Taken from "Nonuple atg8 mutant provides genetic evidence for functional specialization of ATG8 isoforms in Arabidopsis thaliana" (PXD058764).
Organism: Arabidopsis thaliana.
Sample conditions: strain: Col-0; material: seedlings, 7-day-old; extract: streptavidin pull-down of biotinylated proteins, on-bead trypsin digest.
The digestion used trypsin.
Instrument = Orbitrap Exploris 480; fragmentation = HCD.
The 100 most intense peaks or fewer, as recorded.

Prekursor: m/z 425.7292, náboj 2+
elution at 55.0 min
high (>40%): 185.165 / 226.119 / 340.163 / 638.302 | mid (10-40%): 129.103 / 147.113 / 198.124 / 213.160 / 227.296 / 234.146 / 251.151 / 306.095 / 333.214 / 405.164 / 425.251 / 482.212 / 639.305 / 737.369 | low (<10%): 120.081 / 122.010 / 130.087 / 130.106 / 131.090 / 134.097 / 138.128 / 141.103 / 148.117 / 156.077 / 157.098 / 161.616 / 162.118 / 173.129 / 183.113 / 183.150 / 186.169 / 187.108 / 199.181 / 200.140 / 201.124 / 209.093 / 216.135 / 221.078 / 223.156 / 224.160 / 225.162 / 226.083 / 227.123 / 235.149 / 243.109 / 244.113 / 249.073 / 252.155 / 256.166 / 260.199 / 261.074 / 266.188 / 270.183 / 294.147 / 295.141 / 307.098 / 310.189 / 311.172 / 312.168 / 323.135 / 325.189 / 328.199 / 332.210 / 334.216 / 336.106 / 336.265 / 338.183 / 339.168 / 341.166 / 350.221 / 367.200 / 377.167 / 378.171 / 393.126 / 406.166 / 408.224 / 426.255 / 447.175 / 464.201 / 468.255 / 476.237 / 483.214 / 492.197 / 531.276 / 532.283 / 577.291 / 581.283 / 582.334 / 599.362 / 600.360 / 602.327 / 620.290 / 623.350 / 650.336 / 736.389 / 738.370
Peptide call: LVGVC[Methylthio]VSK
Match confidence: very high
Modified residues: methylthio (MMTS) blocking on C5
Intensity explained: 53%
Bond coverage: 7 of 7
Observed mass: 849.444 Da
Fragment assignments: 147.113 (y1) | 234.146 (y2) | 333.214 (y3) | 482.212 (y4) | 581.283 (y5) | 638.302 (y6) | 737.369 (y7) | 213.160 (b2) | 270.183 (b3) | 129.103 (y1-18) | 130.087 (y1-17) | 216.135 (y2-18) | 464.201 (y4-18) | 620.290 (y6-18) | 185.165 (a2) | 157.098 (internal-VG) | 187.108 (internal-VS) | 221.078 (internal-VC[Methylthio]-28) | 249.073 (internal-VC[Methylthio]) | 256.166 (internal-VGV) | 306.095 (internal-GVC[Methylthio]) | 336.106 (internal-C[Methylthio]VS) | 405.164 (internal-VGVC[Methylthio]) | 130.106 (y1-18 isotope) | 131.090 (y1-17 isotope) | 148.117 (y1 isotope) | 186.169 (a2 isotope) | 235.149 (y2 isotope) | 307.098 (internal-GVC[Methylthio] isotope) | 334.216 (y3 isotope) | 406.166 (internal-VGVC[Methylthio] isotope) | 483.214 (y4 isotope) | 639.305 (y6 isotope) | 738.370 (y7 isotope)